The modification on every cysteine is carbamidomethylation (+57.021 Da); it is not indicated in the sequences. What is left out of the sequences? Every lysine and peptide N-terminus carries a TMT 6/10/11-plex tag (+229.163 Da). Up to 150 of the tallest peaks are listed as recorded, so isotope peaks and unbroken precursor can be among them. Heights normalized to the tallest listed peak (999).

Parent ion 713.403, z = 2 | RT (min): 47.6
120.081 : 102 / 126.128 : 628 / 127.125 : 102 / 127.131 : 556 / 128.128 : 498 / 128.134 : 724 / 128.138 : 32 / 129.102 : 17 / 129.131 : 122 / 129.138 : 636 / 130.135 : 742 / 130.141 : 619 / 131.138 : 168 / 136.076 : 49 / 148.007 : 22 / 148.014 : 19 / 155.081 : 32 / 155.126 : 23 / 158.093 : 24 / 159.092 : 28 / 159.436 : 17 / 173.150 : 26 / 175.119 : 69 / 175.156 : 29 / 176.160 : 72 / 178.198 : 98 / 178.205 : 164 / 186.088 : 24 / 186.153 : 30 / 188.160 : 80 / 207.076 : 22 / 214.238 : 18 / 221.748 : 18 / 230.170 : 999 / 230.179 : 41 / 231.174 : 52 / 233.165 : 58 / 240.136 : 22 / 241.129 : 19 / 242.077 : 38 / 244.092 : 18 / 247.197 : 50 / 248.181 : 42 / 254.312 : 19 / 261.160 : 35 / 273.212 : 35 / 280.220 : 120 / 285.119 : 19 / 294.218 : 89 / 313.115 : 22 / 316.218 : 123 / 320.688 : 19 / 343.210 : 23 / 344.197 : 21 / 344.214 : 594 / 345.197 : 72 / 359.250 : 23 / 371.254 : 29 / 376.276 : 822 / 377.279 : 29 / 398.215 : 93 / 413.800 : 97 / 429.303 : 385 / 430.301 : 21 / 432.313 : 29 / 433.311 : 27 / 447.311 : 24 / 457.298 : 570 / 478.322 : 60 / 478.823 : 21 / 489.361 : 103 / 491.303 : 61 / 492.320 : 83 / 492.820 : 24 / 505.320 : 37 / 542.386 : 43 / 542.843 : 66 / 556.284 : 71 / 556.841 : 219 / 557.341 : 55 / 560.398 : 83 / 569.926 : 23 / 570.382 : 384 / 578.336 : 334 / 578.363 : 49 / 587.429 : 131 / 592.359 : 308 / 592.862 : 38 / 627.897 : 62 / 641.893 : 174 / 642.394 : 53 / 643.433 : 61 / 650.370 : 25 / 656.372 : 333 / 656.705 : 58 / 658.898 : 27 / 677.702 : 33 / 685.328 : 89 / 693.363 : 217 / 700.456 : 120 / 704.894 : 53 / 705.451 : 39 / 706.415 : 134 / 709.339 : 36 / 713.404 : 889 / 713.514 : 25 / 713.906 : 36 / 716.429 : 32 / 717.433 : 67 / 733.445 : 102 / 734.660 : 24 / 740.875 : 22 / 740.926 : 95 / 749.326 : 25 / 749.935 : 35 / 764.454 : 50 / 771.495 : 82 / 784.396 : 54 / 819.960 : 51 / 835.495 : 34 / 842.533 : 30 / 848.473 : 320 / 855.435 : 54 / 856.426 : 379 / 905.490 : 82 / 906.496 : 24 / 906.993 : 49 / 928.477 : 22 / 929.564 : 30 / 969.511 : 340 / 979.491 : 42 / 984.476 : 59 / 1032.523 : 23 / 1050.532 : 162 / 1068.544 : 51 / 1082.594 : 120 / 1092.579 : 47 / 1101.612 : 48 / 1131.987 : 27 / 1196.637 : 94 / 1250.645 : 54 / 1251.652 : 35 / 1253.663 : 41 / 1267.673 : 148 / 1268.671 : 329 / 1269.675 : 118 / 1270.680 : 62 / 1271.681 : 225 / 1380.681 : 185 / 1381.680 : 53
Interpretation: NIIYDSDK [almost certain, 99%]
Mods: only the fixed ones | Monoisotopic mass: 1424.7917 Da | Backbone bonds with an ion: 7 of 7 | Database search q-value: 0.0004 | Protein: Ethanolamine kinase 2 (Etnk2, A7MCT6) | Protein positions: 253-260 | Taxon: Mus musculus | Precursor neutral mass: 1424.791 Da | Order not shown by the fragments: none
Assigned peaks: 126.128 [reporter ion] | 127.125 [reporter ion] | 127.131 [reporter ion] | 128.128 [reporter ion] | 128.134 [reporter ion] | 128.138 [reporter ion] | 129.131 [reporter ion] | 129.138 [reporter ion] | 130.135 [reporter ion] | 130.141 [reporter ion] | 131.138 [reporter ion] | 136.076 [Y immonium] | 230.170 [tag ion] | 231.174 [tag ion isotope] | 316.218 [a1] | 344.214 [b1] | 359.250 [y1-NH3] | 376.276 [y1] | 377.279 [y1 isotope] | 429.303 [a2] | 457.298 [b2] | 491.303 [y2] | 542.386 [a3] | 570.382 [b3] | 578.336 [y3] | 693.363 [y4] | 704.894 [p-NH3++] | 705.451 [a4] | 713.404 [p++] | 713.906 [p++ isotope] | 733.445 [b4] | 848.473 [b5] | 856.426 [y5] | 969.511 [y6] | 1032.523 [b7-H2O] | 1050.532 [b7] | 1082.594 [y7]

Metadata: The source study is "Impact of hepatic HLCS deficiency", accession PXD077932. The sample material stems from Mus musculus. Sample conditions: run type: fraction series; material: liver; genotype: Hlcs floxed; time: 24 h fasted; tmt mix: eGFP-injected control and iCre-injected Hlcs liver knockout; fraction: 3. The protein sample was treated with trypsin for digestion. For these measurements the instrument was Orbitrap Fusion Lumos and fragmentation was done by HCD.